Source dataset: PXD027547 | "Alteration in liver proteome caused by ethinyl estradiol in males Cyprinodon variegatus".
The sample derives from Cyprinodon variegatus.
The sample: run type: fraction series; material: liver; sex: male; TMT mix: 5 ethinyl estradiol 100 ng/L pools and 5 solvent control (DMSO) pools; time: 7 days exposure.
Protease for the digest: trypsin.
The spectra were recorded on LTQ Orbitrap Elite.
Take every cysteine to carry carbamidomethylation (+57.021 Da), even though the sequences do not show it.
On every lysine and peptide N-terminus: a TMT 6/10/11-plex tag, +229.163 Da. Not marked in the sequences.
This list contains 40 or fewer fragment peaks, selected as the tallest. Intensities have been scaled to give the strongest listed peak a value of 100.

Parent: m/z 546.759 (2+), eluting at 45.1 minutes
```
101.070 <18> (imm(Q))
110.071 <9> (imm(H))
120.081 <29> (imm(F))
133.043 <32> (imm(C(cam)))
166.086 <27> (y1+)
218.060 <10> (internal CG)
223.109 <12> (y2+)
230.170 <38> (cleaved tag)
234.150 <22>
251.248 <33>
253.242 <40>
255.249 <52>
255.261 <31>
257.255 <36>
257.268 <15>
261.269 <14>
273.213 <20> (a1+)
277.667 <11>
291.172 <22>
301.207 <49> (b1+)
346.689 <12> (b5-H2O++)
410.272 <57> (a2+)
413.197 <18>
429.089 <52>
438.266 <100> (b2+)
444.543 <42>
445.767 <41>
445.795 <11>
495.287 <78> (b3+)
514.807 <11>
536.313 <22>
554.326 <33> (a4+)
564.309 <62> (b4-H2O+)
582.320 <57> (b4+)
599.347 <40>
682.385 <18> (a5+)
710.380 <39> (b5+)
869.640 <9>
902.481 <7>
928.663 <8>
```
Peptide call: AHGSQCGF
ID confidence: 99%
Calculated monoisotopic mass: 1091.5021 Da
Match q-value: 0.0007
Precursor neutral mass: 1091.503 Da
Specificity: one end was not made by the enzyme